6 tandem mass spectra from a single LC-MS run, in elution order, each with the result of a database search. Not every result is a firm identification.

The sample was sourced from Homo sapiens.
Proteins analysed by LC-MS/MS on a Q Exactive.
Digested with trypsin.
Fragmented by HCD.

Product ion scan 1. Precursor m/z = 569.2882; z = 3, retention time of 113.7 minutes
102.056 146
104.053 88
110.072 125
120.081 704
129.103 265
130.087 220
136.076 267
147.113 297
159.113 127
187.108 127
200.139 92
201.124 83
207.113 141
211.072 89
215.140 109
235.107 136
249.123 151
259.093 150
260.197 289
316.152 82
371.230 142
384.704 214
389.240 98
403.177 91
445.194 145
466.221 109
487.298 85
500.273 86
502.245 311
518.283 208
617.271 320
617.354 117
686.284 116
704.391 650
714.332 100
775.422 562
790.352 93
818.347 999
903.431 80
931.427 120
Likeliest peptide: DRMVN(deam)SNLASVEELK
Probability: 0.95
Formula: C70H120N20O27S; Precursor error: +4.4 ppm; Share of listed intensity explained: 62%; Bonds covered: 10 of 14; Source protein: Pyruvate dehydrogenase E1 component subunit alpha, somatic form, mitochondrial (PDHA1, P08559); Species: Homo sapiens; Observed mass: 1704.843 Da; Order taken from the database: D1-M3, S6-N7, A9-S10
Ions assigned: {"147.113": "y1", "260.197": "y2", "389.240": "y3", "518.283": "y4", "617.354": "y5", "775.422": "y7", "403.177": "b3", "502.245": "b4", "617.271": "b5", "818.347": "b7", "931.427": "b8", "466.221": "b8++", "129.103": "y1-H2O", "130.087": "y1-NH3", "371.230": "y3-H2O", "500.273": "y4-H2O", "790.352": "a7", "159.113": "int(SV-CO)", "187.108": "int(SV)", "259.093": "int(EE)", "316.152": "int(SVE)", "445.194": "int(SVEE)", "102.056": "imm(E)", "104.053": "imm(M)"}

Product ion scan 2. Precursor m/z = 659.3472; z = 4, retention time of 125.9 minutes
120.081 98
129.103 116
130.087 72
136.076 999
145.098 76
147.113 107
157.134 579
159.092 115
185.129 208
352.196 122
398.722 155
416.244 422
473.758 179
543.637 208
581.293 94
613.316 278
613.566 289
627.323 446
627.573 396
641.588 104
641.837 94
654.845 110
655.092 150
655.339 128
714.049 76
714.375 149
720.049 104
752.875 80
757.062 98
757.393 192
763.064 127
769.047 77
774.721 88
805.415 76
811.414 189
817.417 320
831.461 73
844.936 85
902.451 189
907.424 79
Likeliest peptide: ALYETELADARRALDDTARERAK
Probability: 0.90
Formula: C110H184N36O39; Precursor error: +2.9 ppm; Share of listed intensity explained: 65%; Bonds covered: 8 of 22; Source protein: Lamin-B1 (LMNB1, P20700); Species: Homo sapiens; Observed mass: 2633.360 Da; Order taken from the database: T5-D9, A10-D15, T17-A22
Ions assigned: {"147.113": "y1", "416.244": "y7++", "473.758": "y8++", "543.637": "y14+++", "720.049": "y19+++", "763.064": "y20+++", "817.417": "y21+++", "613.316": "y21++++", "641.588": "y22++++", "185.129": "b2", "844.936": "b15++", "902.451": "b16++", "129.103": "y1-H2O", "130.087": "y1-NH3", "157.134": "a2", "654.845": "precursor-H2O++++", "655.092": "precursor-NH3++++", "136.076": "imm(Y)", "613.566": "y21++++ isotope", "641.837": "y22++++ isotope", "655.339": "precursor-NH3++++ isotope"}

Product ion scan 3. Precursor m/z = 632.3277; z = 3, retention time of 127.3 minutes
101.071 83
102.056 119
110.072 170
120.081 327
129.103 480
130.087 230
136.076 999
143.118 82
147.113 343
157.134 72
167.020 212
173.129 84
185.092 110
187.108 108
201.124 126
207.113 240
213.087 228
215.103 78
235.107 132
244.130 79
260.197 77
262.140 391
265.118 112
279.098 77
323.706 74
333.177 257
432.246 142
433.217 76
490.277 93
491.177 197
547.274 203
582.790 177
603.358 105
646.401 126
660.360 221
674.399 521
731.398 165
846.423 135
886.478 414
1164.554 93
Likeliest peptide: AYVRLAPDYDALDVAN(deam)K
Probability: 0.99
Formula: C85H131N21O28; Precursor error: +7.4 ppm; Share of listed intensity explained: 80%; Bonds covered: 13 of 16; Source protein: Large ribosomal subunit protein uL23 (RPL23A, P62750); Species: Homo sapiens; Observed mass: 1893.961 Da; Order taken from the database: A1-Y2, V3-R4, P7-D8
Ions assigned: {"147.113": "y1", "262.140": "y2", "333.177": "y3", "432.246": "y4", "547.274": "y5", "660.360": "y6", "731.398": "y7", "846.423": "y8", "235.107": "b2", "490.277": "b4", "603.358": "b5", "674.399": "b6", "886.478": "b8", "1164.554": "b10", "582.790": "b10++", "129.103": "y1-H2O", "130.087": "y1-NH3", "244.130": "y2-H2O", "207.113": "a2", "646.401": "a6", "185.092": "int(PD-CO)", "187.108": "int(DV-CO)", "213.087": "int(PD)", "215.103": "int(DV)", "279.098": "int(DY)", "491.177": "int(PDYD)", "136.076": "imm(Y)"}

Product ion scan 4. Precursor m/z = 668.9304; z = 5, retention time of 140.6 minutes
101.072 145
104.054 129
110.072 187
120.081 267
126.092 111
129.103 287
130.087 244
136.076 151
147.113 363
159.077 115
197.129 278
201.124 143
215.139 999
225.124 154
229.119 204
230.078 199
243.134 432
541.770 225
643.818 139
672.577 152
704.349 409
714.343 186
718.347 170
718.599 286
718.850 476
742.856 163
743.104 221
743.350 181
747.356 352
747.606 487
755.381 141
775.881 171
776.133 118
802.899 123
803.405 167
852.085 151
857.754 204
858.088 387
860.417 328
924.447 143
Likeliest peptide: ELLDGGANPLQRNEMGHTPLDYAREGEVMK
Probability: 0.60
Observed mass: 3339.616 Da
Ions assigned: {"147.113": "y1", "541.770": "y9++", "704.349": "y12++", "857.754": "y22+++", "243.134": "b2", "129.103": "y1-H2O", "130.087": "y1-NH3", "225.124": "b2-H2O", "215.139": "a2", "230.078": "int(DGG)", "101.072": "imm(Q)", "104.054": "imm(M)", "110.072": "imm(H)", "136.076": "imm(Y)", "858.088": "y22+++ isotope"}

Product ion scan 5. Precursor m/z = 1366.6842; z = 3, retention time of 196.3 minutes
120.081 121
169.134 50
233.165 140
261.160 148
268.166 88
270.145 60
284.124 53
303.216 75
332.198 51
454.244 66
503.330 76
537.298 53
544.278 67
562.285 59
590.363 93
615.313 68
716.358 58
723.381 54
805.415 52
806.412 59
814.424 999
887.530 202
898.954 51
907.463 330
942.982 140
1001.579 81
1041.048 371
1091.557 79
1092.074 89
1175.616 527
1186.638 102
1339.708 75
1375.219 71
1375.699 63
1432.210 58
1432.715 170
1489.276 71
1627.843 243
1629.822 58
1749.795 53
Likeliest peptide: LFATEATSDWLNANN(deam)VPATPVAWPSQEGQNPSLSSIRK
Probability: 0.45
Other possibilities: LFATEATSDWLNAN(deam)NVPATPVAWPSQEGQNPSLSSIRK (confidence 0.30); LFATEATSDWLN(deam)ANNVPATPVAWPSQEGQNPSLSSIRK (confidence 0.15)
The peaks do not settle the modification site.
Source protein: Carbamoyl-phosphate synthase [ammonia], mitochondrial (CPS1, P31327); Species: Homo sapiens; Observed mass: 4097.031 Da
Ions assigned for the first candidate: {"303.216": "y2", "503.330": "y4", "590.363": "y5", "887.530": "y8", "1001.579": "y9", "1186.638": "y11", "1627.843": "y15", "814.424": "y15++", "907.463": "y16++", "942.982": "y17++", "1041.048": "y19++", "1091.557": "y20++", "1175.616": "y22++", "1375.219": "y26++", "1432.210": "y27++", "261.160": "b2", "332.198": "b3", "562.285": "b5", "805.415": "y15-H2O++", "898.954": "y16-NH3++", "544.278": "b5-H2O", "615.313": "b6-H2O", "716.358": "b7-H2O", "233.165": "a2", "268.166": "int(VPA)", "270.145": "int(PAT)", "454.244": "int(PVAW)", "120.081": "imm(F)", "1432.715": "y27++ isotope"}

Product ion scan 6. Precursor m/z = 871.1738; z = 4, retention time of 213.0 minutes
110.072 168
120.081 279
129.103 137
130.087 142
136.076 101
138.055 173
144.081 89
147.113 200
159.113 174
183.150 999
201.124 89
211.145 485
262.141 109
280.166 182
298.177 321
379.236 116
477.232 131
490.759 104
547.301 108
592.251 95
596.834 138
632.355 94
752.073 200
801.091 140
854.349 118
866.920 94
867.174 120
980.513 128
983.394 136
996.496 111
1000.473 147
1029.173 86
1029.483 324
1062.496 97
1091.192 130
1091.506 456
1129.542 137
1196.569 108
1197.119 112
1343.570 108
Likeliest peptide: PLSVSYDQATSLRILNN(deam)GHAFNVEFDDSQDK
Probability: 0.55
Other possibilities: PLSVSYDQATSLRILNNGHAFNVEFDDSQDK isolated at M+1 (confidence 0.20); PLSVSYDQATSLRILN(deam)NGHAFNVEFDDSQDK (confidence 0.10)
Source protein: Carbonic anhydrase 2 (CA2, P00918); Species: Homo sapiens; Observed mass: 3480.666 Da
Ions assigned for the first candidate: {"147.113": "y1", "262.141": "y2", "477.232": "y4", "592.251": "y5", "854.349": "y7", "983.394": "y8", "1343.570": "y11", "1091.192": "y29+++", "211.145": "b2", "298.177": "b3", "1062.496": "b10", "129.103": "y1-H2O", "130.087": "y1-NH3", "280.166": "b3-H2O", "379.236": "b4-H2O", "183.150": "a2", "866.920": "precursor-NH3++++", "201.124": "int(LS)", "110.072": "imm(H)", "120.081": "imm(F)", "136.076": "imm(Y)", "867.174": "precursor-NH3++++ isotope"}